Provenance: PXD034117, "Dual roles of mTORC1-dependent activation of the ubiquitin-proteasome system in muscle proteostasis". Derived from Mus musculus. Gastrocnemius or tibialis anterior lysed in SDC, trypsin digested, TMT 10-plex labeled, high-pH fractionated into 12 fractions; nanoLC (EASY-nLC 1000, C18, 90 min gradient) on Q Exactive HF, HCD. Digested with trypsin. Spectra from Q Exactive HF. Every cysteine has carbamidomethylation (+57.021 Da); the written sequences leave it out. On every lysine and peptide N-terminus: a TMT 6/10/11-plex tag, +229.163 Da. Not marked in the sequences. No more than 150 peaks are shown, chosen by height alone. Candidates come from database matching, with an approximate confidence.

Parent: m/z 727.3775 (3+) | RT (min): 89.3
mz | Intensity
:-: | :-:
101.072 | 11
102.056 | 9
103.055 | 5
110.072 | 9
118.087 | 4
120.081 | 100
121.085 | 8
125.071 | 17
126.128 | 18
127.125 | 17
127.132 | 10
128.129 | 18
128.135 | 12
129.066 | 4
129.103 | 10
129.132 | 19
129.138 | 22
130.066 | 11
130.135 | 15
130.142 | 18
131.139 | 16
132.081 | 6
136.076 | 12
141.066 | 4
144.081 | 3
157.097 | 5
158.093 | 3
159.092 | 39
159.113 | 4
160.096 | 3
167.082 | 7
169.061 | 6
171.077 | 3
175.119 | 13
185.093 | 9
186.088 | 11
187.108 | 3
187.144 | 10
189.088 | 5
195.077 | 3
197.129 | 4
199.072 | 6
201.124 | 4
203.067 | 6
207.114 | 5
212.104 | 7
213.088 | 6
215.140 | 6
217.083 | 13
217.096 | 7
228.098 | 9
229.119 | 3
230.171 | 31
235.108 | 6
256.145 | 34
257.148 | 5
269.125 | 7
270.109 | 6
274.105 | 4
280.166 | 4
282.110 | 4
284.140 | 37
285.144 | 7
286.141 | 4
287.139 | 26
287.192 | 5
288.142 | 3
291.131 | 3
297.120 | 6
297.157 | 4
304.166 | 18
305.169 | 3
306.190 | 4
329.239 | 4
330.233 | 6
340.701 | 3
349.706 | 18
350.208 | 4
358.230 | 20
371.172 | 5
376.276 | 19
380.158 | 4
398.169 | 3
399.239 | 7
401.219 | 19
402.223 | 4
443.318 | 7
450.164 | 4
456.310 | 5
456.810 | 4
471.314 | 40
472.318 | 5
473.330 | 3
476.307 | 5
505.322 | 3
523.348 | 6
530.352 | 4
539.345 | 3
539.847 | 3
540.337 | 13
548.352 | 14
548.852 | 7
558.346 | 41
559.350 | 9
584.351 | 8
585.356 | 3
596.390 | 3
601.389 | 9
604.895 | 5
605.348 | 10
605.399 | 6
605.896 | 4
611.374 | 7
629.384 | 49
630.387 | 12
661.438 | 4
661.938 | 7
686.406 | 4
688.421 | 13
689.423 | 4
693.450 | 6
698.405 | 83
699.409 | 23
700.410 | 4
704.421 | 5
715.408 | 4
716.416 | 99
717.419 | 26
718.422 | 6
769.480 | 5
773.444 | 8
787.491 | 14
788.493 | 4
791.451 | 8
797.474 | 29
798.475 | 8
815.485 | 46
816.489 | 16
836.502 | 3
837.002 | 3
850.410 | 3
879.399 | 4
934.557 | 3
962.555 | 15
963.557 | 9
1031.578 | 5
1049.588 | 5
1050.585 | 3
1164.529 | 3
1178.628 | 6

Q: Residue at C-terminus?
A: Valine, V.

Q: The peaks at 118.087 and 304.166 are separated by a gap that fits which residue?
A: Measured gap 186.079 versus residue mass 186.079: a match to tryptophan (W).

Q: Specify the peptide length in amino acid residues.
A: It has 19 residues.

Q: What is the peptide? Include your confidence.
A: GALSASVFSEGQTLDSPWV
Certainty: 0.99

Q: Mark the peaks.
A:
  101.072 immonium Q
  102.056 immonium E
  118.087 y(1)
  120.081 immonium F
  121.085 immonium F isotope
  126.128 reporter
  127.125 reporter
  127.132 reporter
  128.129 reporter
  128.135 reporter
  129.132 reporter
  129.138 reporter
  130.135 reporter
  130.142 reporter
  131.139 reporter
  157.097 int SP-CO
  158.093 int GQ-CO
  159.092 immonium W
  159.113 int SV-CO
  160.096 immonium W isotope
  167.082 int SP-H2O
  185.093 int SP
  186.088 int GQ
  187.108 int SV
  187.144 int TL-CO
  189.088 int SE-CO
  197.129 int TL-H2O
  199.072 int SE-H2O
  201.124 int LS
  203.067 int DS
  207.114 int FS-CO
  215.140 int TL
  217.083 int SE
  217.096 int FS-H2O
  229.119 int LD
  230.171 tag ion
  235.108 int FS
  256.145 int PW-CO
  257.148 int PW-CO isotope
  274.105 int SEG
  284.140 int PW
  285.144 int PW isotope
  287.192 b(1)
  304.166 y(2)
  305.169 y(2) isotope
  330.233 a(2)
  358.230 b(2)
  371.172 int SPW
  401.219 y(3)
  402.223 y(3) isotope
  443.318 a(3)
  471.314 b(3)
  472.318 b(3) isotope
  530.352 a(4)
  540.337 b(4)-H2O
  558.346 b(4)
  559.350 b(4) isotope
  601.389 a(5)
  611.374 b(5)-H2O
  629.384 b(5)
  630.387 b(5) isotope
  688.421 a(6)
  689.423 a(6) isotope
  698.405 b(6)-H2O
  699.409 b(6)-H2O isotope
  700.410 b(6)-H2O 2nd isotope
  716.416 b(6)
  717.419 b(6) isotope
  718.422 b(6) 2nd isotope
  787.491 a(7)
  788.493 a(7) isotope
  797.474 b(7)-H2O
  798.475 b(7)-H2O isotope
  815.485 b(7)
  816.489 b(7) isotope
  934.557 a(8)
  962.555 b(8)
  963.557 b(8) isotope
  1031.578 b(9)-H2O
  1049.588 b(9)
  1050.585 b(9) isotope
  1178.628 b(10)
Probable co-eluting peptide: VFEVSLADLQNDEVAFR, 3+, precursor 727.72. Ions: y(1) 175.119, b(2) 476.307, b(3) 605.348, b(4) 704.421, b(5) 791.451, y(7) 850.410